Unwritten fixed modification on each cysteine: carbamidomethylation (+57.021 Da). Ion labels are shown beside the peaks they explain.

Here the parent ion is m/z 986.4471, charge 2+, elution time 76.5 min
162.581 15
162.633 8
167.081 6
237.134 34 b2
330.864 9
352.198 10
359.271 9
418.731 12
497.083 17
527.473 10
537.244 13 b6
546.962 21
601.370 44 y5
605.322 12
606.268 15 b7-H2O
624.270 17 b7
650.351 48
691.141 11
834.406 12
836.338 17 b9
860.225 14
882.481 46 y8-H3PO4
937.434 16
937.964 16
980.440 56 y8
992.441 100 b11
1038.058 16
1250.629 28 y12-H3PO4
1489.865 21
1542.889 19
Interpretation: VHDGGASPDGVPDS[Phospho]PILMK
P(correct): 90%
Mods: phosphorylation on S14 | Elemental formula: C81H131N22O31PS | Calculated mass: 1970.8809 Da | Error: -0.6 ppm | Share of listed intensity explained: 55% | Backbone bonds with an ion: 6 of 18 | Residues the ladder does not order: V1-H2, D3-A6, P8-D9, G10-V11, P12-S14, P15-K19

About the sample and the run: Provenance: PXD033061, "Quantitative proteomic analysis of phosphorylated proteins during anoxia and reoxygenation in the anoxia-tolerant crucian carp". The sample comes from Carassius carassius. Sample details: material: brain; extract: phosphopeptides (TiO2 enrichment). Proteins were cut into peptides with trypsin. The peptides were measured on Q Exactive.